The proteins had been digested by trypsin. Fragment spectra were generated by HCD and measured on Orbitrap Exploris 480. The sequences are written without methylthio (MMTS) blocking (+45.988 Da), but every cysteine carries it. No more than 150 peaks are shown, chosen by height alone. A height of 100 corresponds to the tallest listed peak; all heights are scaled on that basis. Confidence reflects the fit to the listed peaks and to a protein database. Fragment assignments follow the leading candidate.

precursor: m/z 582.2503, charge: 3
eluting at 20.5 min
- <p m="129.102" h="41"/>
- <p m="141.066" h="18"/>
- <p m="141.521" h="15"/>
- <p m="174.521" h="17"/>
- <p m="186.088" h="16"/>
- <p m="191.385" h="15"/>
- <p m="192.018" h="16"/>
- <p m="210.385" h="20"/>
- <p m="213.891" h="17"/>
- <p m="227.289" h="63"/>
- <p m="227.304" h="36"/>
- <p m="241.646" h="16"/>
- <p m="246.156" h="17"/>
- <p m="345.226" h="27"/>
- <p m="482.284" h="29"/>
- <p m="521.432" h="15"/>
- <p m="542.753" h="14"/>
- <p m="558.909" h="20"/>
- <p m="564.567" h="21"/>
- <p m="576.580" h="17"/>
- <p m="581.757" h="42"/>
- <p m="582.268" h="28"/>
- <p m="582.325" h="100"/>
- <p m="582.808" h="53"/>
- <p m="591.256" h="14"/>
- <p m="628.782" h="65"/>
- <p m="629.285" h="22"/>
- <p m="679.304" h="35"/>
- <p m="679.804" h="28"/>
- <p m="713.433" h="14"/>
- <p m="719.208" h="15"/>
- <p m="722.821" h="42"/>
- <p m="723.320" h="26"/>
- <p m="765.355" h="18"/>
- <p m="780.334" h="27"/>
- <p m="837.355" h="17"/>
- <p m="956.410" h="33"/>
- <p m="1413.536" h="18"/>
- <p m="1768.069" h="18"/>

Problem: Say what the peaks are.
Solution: 186.09 [b2]; 241.65 [y4²⁺]; 246.16 [y2]; 345.23 [y3]; 482.28 [y4]; 542.75 [y9²⁺]; 576.58 [precursor-NH3³⁺]; 628.78 [y11²⁺]; 629.29 [y11²⁺ 13C]; 679.30 [y12²⁺]; 679.80 [y12²⁺ 13C]; 722.82 [y13²⁺]; 723.32 [y13²⁺ 13C]; 780.33 [y14²⁺]; 837.36 [y15²⁺]; 956.41 [y8]

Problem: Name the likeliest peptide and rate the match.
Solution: ANDSTGDKDDDEHVAR [high]

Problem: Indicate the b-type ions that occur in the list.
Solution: b2.

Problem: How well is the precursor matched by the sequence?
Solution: The error is -0.3 ppm relative to the theoretical m/z of 582.2505.

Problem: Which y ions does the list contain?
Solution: y2, y3, y4, y8, y9, y11, y12, y13, y14 and y15.